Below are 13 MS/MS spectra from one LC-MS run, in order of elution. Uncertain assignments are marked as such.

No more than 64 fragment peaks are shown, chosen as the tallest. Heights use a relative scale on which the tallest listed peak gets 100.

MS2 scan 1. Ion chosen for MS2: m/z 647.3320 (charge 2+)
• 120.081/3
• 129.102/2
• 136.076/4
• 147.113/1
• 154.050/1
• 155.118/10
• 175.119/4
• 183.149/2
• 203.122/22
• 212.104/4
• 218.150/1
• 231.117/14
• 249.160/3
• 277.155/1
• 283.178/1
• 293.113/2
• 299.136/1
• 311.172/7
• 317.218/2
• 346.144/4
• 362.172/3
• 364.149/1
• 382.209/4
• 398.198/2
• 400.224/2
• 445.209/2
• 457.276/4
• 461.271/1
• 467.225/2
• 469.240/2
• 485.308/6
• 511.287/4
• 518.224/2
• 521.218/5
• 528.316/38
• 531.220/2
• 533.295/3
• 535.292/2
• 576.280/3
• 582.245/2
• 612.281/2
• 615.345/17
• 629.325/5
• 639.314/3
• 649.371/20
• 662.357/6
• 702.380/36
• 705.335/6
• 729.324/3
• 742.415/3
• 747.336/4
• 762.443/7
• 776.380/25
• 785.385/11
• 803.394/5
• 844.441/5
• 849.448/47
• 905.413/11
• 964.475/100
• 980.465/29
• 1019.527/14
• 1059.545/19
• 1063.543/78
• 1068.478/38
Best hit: VMVDFSSPNVAK
Chance of being right: 99%
Share of listed intensity explained: 58%
Stretches of unproven order: V1-M2, P8-N9
Peak annotations: 120.081 [F immonium], 129.102 [y1-H2O], 147.113 [y1], 203.122 [a2], 212.104 [int(PN)], 218.150 [y2], 231.117 [b2], 299.136 [int(SPN)], 311.172 [int(PNV)], 317.218 [y3], 346.144 [int(MVD)], 362.172 [int(VDF)], 382.209 [int(PNVA)], 445.209 [b4], 511.287 [y5-NH3], 528.316 [y5], 615.345 [y6], 702.380 [y7], 849.448 [y8], 964.475 [y9], 1063.543 [y10]

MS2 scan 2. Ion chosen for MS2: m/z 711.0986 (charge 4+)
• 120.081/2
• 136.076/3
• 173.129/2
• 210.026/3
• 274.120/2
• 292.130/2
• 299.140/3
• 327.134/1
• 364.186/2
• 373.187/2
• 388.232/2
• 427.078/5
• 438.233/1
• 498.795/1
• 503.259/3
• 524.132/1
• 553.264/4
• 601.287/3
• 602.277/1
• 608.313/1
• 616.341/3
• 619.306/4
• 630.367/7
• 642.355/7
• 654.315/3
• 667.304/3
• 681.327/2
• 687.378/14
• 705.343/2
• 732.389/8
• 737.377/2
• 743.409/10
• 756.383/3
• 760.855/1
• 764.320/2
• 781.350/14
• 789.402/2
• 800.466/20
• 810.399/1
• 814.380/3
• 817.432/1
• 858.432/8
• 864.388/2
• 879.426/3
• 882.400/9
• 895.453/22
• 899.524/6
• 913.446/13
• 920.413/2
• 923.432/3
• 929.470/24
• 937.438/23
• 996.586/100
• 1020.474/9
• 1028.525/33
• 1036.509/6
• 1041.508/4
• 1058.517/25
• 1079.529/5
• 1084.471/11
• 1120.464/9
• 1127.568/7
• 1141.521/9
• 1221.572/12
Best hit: KVIMSAPPKDDTPMFVM[Oxidation]GVNNDQYK
Chance of being right: 90%
Share of listed intensity explained: 18%
Stretches of unproven order: K1-A6, P7-M14, F15-V16, G18-V19, Q23-K25
Peak annotations: 120.081 [F immonium], 136.076 [Y immonium], 438.233 [y3], 553.264 [y4], 630.367 [b6], 667.304 [y5], 756.383 [b14^2], 764.320 [y6-NH3], 781.350 [y6], 920.413 [y8-NH3], 937.438 [y8], 1020.474 [y9-CH4SO], 1079.529 [b20-NH3^2], 1084.471 [y9]
Probable second peptide in the scan: GFSVVADTPELQR, charge 2, m/z 709.87; its peaks: 292.130 [b3], 642.355 [y5], 743.409 [y6], 858.432 [y7], 929.470 [y8]

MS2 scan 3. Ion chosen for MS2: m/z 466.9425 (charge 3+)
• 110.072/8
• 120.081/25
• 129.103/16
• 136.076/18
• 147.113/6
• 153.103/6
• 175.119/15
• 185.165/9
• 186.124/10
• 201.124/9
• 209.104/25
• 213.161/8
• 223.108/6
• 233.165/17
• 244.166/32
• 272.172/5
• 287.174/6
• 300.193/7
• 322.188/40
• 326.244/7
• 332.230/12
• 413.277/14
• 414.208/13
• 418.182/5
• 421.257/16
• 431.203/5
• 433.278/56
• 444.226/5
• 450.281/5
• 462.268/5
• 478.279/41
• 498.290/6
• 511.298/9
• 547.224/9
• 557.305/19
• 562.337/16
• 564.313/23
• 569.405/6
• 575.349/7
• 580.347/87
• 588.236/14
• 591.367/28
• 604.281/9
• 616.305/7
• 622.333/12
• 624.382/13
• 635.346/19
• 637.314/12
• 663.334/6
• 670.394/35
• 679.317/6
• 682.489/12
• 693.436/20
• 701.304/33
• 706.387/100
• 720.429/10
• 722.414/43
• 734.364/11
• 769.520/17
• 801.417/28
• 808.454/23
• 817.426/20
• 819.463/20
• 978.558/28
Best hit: AHIVGLDIFTGKK
Chance of being right: 99%
Share of listed intensity explained: 50%
From protein: Eukaryotic translation initiation factor 5A (BN1205_000540, A0A0F7V824)
Stretches of unproven order: A1-H2, G11-K12
Peak annotations: 110.072 [H immonium], 120.081 [F immonium], 129.103 [y1-H2O], 147.113 [y1], 185.165 [int(IV-CO)], 186.124 [int(GK)], 209.104 [b2], 213.161 [int(IV)], 287.174 [int(TGK)], 322.188 [b3], 332.230 [y3], 421.257 [b4], 433.278 [y4], 450.281 [a5], 478.279 [b5], 562.337 [y5-H2O], 580.347 [y5], 591.367 [b6], 693.436 [y6], 706.387 [b7], 808.454 [y7], 978.558 [y9]

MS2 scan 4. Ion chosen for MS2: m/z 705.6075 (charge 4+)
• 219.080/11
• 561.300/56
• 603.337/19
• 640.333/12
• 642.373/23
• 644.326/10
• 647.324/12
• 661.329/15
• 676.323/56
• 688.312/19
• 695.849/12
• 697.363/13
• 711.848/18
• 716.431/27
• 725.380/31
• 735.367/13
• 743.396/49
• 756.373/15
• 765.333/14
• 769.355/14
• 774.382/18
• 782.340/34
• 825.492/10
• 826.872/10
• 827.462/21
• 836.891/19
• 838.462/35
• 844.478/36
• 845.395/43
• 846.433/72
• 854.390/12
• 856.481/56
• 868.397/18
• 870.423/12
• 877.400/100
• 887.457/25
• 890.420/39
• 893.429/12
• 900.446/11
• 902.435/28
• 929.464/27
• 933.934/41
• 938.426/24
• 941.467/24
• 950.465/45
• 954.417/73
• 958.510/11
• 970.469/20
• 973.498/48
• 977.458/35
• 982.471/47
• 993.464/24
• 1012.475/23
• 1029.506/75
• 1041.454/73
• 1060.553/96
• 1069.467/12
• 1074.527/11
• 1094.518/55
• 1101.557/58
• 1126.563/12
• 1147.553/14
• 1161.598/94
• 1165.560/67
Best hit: VDKGLETLPLTDDEKATM[Oxidation]GLDGLSER
Chance of being right: 99%
Share of listed intensity explained: 46%
From protein: Fructose-bisphosphate aldolase 1 (ald-1, Q8I8I2)
Stretches of unproven order: V1-T7, G19-L20, G22-R26
Peak annotations: 561.300 [y5], 647.324 [y12^2], 676.323 [y6], 711.848 [y13^2], 725.380 [b7-H2O], 743.396 [b7], 769.355 [y14^2], 826.872 [y15^2], 838.462 [b8-H2O], 845.395 [y16-CH4SO^2], 846.433 [y8], 856.481 [b8], 868.397 [y16-H2O^2], 877.400 [y16^2], 929.464 [y9-CH4SO], 933.934 [y17^2], 950.465 [y18-CH4SO^2], 982.471 [y18^2], 993.464 [y9], 1094.518 [y10], 1101.557 [y11-CH4SO], 1147.553 [y11-H2O], 1165.560 [y11]
Probable second peptide in the scan: DMTSEQLDDILK, charge 2, m/z 704.34; its peaks: 603.337 [y5], 844.478 [y7], 1060.553 [y9], 1161.598 [y10]

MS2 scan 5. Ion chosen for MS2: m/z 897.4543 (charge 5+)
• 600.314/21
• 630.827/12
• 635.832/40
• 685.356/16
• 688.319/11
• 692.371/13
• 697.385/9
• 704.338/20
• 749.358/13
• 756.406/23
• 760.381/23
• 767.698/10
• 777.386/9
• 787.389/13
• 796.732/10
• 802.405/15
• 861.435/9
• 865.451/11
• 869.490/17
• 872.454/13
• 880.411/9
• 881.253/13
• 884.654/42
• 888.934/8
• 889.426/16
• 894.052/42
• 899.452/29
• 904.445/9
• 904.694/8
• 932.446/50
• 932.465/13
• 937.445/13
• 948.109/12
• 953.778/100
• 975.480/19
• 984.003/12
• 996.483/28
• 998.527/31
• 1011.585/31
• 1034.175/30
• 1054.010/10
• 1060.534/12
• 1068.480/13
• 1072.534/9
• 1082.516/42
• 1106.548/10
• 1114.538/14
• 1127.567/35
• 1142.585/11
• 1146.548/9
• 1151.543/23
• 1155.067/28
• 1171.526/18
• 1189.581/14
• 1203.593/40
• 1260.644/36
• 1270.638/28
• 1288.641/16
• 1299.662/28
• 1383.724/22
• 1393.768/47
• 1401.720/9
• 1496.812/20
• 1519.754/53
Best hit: ALNDHHVLLEGALLKPNM[Oxidation]VTHGSDC[Carbamidomethyl]PKPASHEEIAFYTVR
Chance of being right: 90%
Share of listed intensity explained: 51%
From protein: Fructose-bisphosphate aldolase 1 (ald-1, Q8I8I2)
Stretches of unproven order: A1-H6, L8-E10, P16-T20, S23-K27, P28-H31, F36-R40
Peak annotations: 600.314 [b11^2], 635.832 [b12^2], 685.356 [y5], 688.319 [b6], 692.371 [b13^2], 756.406 [y6], 760.381 [y13^2], 767.698 [y20^3], 787.389 [b7], 869.490 [y7], 884.654 [parent-CH4SO^5], 894.052 [parent-NH3^5], 953.778 [y25^3], 996.483 [y26^3], 998.527 [y8], 1034.175 [y27^3], 1054.010 [y18^2], 1082.516 [y19^2], 1114.538 [y30^3], 1127.567 [y9], 1142.585 [b10], 1270.638 [b12], 1383.724 [b13], 1496.812 [b14], 1519.754 [y13]

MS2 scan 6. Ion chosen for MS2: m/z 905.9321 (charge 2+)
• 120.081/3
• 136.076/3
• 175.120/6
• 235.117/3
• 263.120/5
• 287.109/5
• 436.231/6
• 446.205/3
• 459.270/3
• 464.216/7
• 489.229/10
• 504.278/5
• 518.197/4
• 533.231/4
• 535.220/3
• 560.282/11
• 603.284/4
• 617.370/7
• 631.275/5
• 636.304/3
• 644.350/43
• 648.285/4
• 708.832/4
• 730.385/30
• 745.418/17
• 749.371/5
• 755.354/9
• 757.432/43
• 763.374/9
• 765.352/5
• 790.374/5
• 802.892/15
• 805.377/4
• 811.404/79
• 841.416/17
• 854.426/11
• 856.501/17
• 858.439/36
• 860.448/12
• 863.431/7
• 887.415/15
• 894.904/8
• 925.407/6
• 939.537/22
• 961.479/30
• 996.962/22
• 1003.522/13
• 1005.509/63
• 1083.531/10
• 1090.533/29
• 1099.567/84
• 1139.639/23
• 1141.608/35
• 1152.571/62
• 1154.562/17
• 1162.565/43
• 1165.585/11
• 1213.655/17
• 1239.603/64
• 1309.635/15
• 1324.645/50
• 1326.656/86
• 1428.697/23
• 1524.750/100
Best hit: FDTGNLC[Carbamidomethyl]M[Oxidation]VIGGANLGR
Chance of being right: 90%
Share of listed intensity explained: 18%
From protein: Small ribosomal subunit protein eS4, Y isoform 1 (RPS4Y1, P22090)
Stretches of unproven order: F1-N5, L6-M8, G11-A13, N14-G16
Peak annotations: 120.081 [F immonium], 175.120 [y1], 459.270 [y4], 518.197 [b5-NH3], 535.220 [b5], 631.275 [b6-NH3], 644.350 [y7], 757.432 [y8], 856.501 [y9], 939.537 [y10-CH4SO], 1099.567 [y11-CH4SO]
Probable second peptide in the scan: EGPPTSSFFQGLAQGER, charge 2, m/z 904.43; its peaks: 560.282 [y5], 730.385 [y7], 1005.509 [y9], 1326.656 [y12], 1524.750 [y14]

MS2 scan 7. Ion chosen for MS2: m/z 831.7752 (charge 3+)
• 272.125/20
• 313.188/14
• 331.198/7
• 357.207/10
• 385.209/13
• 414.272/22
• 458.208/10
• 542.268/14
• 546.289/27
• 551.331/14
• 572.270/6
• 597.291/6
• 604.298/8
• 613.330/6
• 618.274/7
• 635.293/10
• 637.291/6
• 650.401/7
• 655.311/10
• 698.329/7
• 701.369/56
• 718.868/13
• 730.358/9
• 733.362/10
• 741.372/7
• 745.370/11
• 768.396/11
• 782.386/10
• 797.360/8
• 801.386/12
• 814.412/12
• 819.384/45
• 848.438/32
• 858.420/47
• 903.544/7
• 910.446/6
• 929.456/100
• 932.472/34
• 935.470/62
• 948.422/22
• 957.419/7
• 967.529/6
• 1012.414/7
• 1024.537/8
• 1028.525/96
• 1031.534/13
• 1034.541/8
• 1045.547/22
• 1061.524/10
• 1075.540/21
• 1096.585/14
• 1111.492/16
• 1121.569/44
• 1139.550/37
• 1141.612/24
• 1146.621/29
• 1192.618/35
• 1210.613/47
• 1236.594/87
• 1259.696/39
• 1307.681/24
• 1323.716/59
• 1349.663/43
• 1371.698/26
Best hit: GDVLITNDGATILNEM[Oxidation]AVVHPVAK
Chance of being right: 90%
Share of listed intensity explained: 13%
From protein: T-complex protein 1 subunit delta (BN1205_020320, B6KDJ0)
Stretches of unproven order: G1-V3, I5-I12, L13-N14, E15-V18, P21-K24
Peak annotations: 272.125 [b3], 385.209 [b4], 414.272 [y4], 551.331 [y5], 650.401 [y6], 903.544 [y9-CH4SO], 1096.585 [y10], 1192.618 [y11-H2O], 1323.716 [y12]

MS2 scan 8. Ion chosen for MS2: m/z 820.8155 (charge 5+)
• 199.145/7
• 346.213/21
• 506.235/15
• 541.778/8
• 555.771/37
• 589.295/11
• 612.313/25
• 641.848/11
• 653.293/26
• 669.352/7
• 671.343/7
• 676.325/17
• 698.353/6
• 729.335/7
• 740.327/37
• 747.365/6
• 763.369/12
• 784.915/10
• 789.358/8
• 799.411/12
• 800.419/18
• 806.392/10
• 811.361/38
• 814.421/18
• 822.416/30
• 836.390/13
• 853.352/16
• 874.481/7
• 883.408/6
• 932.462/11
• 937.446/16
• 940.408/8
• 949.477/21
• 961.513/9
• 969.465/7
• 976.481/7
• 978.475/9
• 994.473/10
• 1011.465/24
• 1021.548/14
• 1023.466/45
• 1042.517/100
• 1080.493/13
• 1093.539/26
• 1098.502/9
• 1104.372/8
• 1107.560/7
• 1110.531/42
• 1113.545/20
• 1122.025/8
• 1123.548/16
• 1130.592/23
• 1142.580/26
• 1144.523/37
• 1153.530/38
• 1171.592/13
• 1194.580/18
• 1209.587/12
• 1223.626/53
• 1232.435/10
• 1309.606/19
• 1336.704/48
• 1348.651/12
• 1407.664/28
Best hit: VVFLPNYNVSHAQVIIPASDLSQHISTAGTEASGTSNM[Oxidation]K
Chance of being right: 60%
Peak annotations: 199.145 [b2], 346.213 [b3], 589.295 [y6-CH4SO], 653.293 [y6], 671.343 [b12^2], 676.325 [y7-CH4SO], 740.327 [y7], 747.365 [y8-CH4SO], 784.915 [b14^2], 811.361 [y8], 940.408 [y9], 1144.523 [y23-H2O^2], 1153.530 [y23^2]

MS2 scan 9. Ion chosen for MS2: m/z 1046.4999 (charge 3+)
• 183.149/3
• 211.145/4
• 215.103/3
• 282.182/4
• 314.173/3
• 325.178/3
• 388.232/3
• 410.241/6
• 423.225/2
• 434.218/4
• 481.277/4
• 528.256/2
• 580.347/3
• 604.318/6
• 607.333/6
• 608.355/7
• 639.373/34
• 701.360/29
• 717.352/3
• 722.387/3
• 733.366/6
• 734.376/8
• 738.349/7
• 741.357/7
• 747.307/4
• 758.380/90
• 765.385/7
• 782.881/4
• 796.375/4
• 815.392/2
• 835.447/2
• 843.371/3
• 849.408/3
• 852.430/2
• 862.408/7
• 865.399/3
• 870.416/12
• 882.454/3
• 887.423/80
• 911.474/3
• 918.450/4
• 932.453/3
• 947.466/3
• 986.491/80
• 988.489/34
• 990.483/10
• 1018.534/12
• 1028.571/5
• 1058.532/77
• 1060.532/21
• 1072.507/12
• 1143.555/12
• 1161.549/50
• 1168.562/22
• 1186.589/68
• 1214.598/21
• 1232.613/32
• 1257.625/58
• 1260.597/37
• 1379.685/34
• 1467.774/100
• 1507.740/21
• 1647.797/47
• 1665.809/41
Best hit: GNEM[Oxidation]AEVLTEFPELTTVVNGQEEGIMQR
Chance of being right: 90%
Share of listed intensity explained: 11%
From protein: H(+)-transporting two-sector ATPase (BN1205_077490, B6KAW0)
Stretches of unproven order: G1-V7, L8-V17, N19-G20, G24-I25, M26-R28
Peak annotations: 434.218 [y3], 604.318 [y5], 733.366 [y6], 747.307 [b7], 843.371 [b8-NH3], 862.408 [y7], 990.483 [y8], 1161.549 [y10], 1260.597 [y11]

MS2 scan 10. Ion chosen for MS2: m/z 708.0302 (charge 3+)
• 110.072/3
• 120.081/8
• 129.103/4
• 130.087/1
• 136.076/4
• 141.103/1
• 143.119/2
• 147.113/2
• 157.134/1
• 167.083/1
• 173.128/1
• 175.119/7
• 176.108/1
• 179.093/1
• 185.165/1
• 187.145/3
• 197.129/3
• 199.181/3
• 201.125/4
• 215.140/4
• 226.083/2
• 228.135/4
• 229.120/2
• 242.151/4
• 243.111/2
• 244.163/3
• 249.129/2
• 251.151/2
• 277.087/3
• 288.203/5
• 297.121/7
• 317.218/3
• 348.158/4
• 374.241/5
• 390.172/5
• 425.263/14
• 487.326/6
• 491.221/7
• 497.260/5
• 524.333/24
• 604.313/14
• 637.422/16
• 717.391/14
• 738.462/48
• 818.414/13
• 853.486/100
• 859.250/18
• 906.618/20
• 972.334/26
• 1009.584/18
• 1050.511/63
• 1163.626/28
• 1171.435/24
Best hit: TLM[Oxidation]ELLNQLDGFDELGAVK
Chance of being right: 90%
Share of listed intensity explained: 24%
From protein: 26S proteasome regulatory ATPase subunit,putative (BN1205_068990, B9PN40)
Stretches of unproven order: T1-L2, M3-E4, N7-L9, D10-E14, A17-V18
Peak annotations: 120.081 [F immonium], 129.103 [y1-H2O], 130.087 [y1-NH3], 147.113 [y1], 187.145 [a2], 197.129 [b2-H2O], 215.140 [b2], 228.135 [int(GAV)], 242.151 [int(LGA)], 244.163 [y5^2], 317.218 [y3], 374.241 [y4], 390.172 [int(LM[Oxidation]E)], 487.326 [y5], 491.221 [b4], 717.391 [b6], 1050.511 [y10]

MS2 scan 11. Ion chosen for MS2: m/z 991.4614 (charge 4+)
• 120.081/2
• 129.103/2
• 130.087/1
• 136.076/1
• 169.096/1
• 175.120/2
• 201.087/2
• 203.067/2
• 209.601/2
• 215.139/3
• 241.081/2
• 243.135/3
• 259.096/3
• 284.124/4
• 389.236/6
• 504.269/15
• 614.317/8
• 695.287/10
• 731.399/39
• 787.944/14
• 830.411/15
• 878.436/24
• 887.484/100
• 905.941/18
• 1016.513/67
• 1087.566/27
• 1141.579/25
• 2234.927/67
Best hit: DSVDSSASVDGGQQGDLEKLEEEIEEEAEGVQVDLEK
Chance of being right: 60%
Peak annotations: 129.103 [y1-H2O], 130.087 [y1-NH3], 201.087 [int(EA)], 203.067 [b2], 215.139 [int(LE-CO)], 243.135 [int(LE)], 284.124 [b3-H2O], 389.236 [y3], 504.269 [y4], 731.399 [y6], 887.484 [y8], 1016.513 [y9], 1087.566 [y10]

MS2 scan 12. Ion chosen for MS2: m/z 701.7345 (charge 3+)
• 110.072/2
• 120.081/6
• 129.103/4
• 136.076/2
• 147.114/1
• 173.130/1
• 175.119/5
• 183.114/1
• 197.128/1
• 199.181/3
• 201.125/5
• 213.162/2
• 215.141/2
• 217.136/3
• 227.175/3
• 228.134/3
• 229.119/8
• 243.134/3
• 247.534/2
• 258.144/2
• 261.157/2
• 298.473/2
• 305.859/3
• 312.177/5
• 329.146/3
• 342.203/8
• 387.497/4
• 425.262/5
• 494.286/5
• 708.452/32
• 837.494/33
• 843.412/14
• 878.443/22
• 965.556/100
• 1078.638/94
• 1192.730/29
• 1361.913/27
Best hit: LDILEAEQLLQEGLLLHR
Chance of being right: 99%
Share of listed intensity explained: 69%
Stretches of unproven order: L1-D2, L4-L9, G13-L15
Peak annotations: 110.072 [H immonium], 175.119 [y1], 199.181 [int(IL-CO)], 201.125 [a2], 215.141 [int(LE-CO)], 227.175 [int(IL)], 229.119 [b2], 243.134 [int(LE)], 312.177 [y2], 329.146 [int(AEQ)], 342.203 [b3], 425.262 [y3], 708.452 [y6], 837.494 [y7], 965.556 [y8], 1078.638 [y9]

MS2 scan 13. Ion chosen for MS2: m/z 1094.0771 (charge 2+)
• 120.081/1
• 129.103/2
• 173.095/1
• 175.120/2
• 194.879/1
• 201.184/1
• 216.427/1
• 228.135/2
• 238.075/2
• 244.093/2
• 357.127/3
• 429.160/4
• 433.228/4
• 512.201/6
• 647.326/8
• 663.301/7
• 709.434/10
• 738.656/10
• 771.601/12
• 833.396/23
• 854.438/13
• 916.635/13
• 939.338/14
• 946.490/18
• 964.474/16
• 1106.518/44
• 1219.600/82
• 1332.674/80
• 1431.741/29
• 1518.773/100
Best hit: AALNEGLSVILC[Carbamidomethyl]IGETLEER
Chance of being right: 90%
Share of listed intensity explained: 76%
From protein: Triosephosphate isomerase (BN1205_022030, B6KK36)
Stretches of unproven order: A1-L7, G14-E15, T16-E19
Peak annotations: 175.120 [y1], 228.135 [int(LN)], 244.093 [int(NE)], 647.326 [y5], 833.396 [y7], 946.490 [y8], 1106.518 [y9], 1219.600 [y10], 1332.674 [y11], 1431.741 [y12], 1518.773 [y13]

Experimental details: The study covers Homo sapiens and Toxoplasma gondii RH. Conditions of this sample: strain: RH AP2XII-1 mAID / AP2XI-2 mAID; material: infected human foreskin fibroblast cells; genotype: AP2XII-1 and AP2XI-2 conditional double knockdown (auxin-inducible degron); treatment: indole-3-acetic acid (AP2 depletion); time: 48 h; medium: DMEM with 10% fetal bovine serum. Proteins were cut into peptides with trypsin. The mass spectrometer was Q Exactive HF.